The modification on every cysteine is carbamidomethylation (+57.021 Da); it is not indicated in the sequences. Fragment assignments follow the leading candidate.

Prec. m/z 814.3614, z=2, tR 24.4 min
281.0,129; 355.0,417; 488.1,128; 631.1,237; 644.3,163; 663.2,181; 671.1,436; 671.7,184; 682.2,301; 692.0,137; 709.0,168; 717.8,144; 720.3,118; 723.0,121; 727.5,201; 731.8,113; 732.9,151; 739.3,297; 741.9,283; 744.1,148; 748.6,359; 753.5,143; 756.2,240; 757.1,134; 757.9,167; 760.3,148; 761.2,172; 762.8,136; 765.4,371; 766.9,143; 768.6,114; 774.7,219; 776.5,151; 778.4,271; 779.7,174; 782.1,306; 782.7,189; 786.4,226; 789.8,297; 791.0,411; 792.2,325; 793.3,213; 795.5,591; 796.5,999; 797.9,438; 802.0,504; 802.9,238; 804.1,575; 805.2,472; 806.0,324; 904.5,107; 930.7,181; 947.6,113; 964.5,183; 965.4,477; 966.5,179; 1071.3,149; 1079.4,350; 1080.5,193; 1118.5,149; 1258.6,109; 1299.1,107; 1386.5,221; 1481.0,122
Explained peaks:
* 682.2 = y6
* 739.3 = y7
* 965.4 = y9
* 1386.5 = y12
* 757.9 = y13++
* 663.2 = b5
* 760.3 = b6
* 1118.5 = b10
* 966.5 = y9 isotope
Assignment: LQEEYPEGGDAYQ(+0.98)K
Reliability: 0.95
Other candidates: none
Calculated monoisotopic mass: 1626.7049 Da
Precursor mass error: +2.0 ppm
Share of listed intensity explained: 13%
Observed mass: 1626.708 Da
Residues the ladder does not order: E3-Y5, G9-D10, A11-K14

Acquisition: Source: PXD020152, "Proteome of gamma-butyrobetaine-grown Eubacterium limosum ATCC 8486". Sample source (organism): Eubacterium limosum. Recorded for this sample: strain: ATCC 8486; genome: CP019962.1; material: cells; treatment: gamma-butyrobetaine as growth substrate; dose: 50 mM; medium: defined anaerobic low salt medium. The sample was digested using trypsin. Mass spectrometer: Orbitrap Fusion. Fragment masses are of low resolution, good to about 0.5 m/z.